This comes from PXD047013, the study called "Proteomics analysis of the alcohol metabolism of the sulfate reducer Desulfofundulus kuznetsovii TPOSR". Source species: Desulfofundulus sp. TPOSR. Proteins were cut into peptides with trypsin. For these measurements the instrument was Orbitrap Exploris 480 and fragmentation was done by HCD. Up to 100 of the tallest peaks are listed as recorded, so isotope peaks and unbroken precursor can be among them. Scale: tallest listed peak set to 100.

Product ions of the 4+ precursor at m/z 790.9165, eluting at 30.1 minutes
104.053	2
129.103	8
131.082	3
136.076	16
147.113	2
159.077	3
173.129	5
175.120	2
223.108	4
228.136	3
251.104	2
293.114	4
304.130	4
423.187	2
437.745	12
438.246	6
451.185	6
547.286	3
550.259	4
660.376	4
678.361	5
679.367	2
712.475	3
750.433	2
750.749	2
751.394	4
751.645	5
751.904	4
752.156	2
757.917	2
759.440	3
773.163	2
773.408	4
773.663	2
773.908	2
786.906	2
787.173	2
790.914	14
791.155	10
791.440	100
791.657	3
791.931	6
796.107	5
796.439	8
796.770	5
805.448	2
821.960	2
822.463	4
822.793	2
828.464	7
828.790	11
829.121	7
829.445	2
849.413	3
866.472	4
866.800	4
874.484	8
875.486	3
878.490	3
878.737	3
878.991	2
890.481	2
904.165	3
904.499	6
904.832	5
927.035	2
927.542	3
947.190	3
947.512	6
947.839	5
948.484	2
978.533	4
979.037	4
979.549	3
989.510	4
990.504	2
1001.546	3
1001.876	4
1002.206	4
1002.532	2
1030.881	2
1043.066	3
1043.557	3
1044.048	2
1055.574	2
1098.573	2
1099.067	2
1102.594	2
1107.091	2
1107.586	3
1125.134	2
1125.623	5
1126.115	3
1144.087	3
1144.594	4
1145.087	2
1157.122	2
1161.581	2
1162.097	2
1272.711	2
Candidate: ASYEINPHGPNQPIKLEGLIDPVKGQW(diox)K (0.90)
Modifications: dioxidation on W27
Error: +0.5 ppm
Explained intensity: 41%
Bonds covered: 18 of 27
Neutral mass: 3159.637 Da
Stretches of unproven order: G9-Q12, P13-I14, L16-E17, G18-L19, P22-V23, G25-W27
Annotation: y(1) = 147.113, y(4) = 550.259, y(5) = 678.361, y(7) = 874.484, y(7)(2+) = 437.745, y(8) = 989.510, y(9) = 1102.594, y(11) = 1272.711, y(13)(2+) = 757.917, y(14)(2+) = 821.960, y(16)(2+) = 927.035, y(20)(2+) = 1125.134, y(21)(3+) = 796.107, y(22)(3+) = 828.464, y(23)(3+) = 866.472, y(24)(3+) = 904.165, y(25)(3+) = 947.190, y(26)(3+) = 1001.546, y(27)(4+) = 773.163, b(2) = 159.077, b(4) = 451.185, b(21)(2+) = 1144.087, y(1)-18 = 129.103, b(3)-18 = 304.130, a(2) = 131.082, a(4) = 423.187, internal-SY-28 = 223.108, internal-IN = 228.136, internal-SY = 251.104, internal-YE = 293.114, imm(Y) = 136.076, y(7)(2+)+i = 438.246, y(5)+i = 679.367, y(27)(4+)+i = 773.408, y(27)(4+)+2i = 773.663, y(27)(4+)+3i = 773.908, y(21)(3+)+i = 796.439, y(21)(3+)+2i = 796.770, y(23)(3+)+i = 866.800, y(7)+i = 875.486, y(24)(3+)+i = 904.499, y(24)(3+)+2i = 904.832, y(16)(2+)+i = 927.542, y(26)(3+)+i = 1001.876, y(26)(3+)+2i = 1002.206, y(26)(3+)+3i = 1002.532, b(21)(2+)+i = 1144.594, b(21)(2+)+2i = 1145.087